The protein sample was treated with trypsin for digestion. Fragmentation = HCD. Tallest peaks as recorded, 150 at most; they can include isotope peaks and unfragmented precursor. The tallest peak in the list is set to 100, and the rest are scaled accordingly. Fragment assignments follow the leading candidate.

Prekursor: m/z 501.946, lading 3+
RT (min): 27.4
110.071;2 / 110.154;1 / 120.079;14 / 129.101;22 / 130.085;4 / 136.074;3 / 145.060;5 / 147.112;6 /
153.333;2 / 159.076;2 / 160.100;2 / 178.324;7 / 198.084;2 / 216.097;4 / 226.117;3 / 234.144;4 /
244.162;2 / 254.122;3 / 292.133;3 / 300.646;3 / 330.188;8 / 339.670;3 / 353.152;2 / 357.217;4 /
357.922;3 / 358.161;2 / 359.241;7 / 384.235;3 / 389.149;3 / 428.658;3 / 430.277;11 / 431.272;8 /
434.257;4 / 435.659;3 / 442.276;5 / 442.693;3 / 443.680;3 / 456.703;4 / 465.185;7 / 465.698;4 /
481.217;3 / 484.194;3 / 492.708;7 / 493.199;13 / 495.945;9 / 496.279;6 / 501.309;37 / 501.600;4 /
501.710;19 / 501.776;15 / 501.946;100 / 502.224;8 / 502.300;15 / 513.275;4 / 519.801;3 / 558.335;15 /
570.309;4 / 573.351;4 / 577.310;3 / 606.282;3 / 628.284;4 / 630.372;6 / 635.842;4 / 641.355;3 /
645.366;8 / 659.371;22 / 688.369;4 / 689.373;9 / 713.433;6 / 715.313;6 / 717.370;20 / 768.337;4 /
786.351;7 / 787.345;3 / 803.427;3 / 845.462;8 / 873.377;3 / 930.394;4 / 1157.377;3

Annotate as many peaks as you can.
Imm-F (120.079) | y1-H2O (129.101) | y1-NH3 (130.085) | y1 (147.112) | y2 (234.144) | b2-NH3 (254.122) | y6²⁺ (330.188) | b3 (384.235) | y4 (434.257) | precursor-H2O³⁺ (495.945) | precursor-H2O³⁺ isotope (496.279) | precursor³⁺ (501.946) | b4 (513.275) | b5 (570.309) | b10-H2O²⁺ (577.310) | b11²⁺ (635.842) | y6-H2O (641.355) | y6 (659.371) | a6 (689.373) | b6 (717.370) | b7 (845.462)

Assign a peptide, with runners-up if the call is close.
- RNLEGFKPQTVSK (prob. 99%)

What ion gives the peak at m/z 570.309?
What appears at m/z 570.309 is b5, namely the first 5 residues (RNLEG), charge 1+.

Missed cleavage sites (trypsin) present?
The number of missed sites is 1: after R1.

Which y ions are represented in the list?
y1, y2, y4 and y6.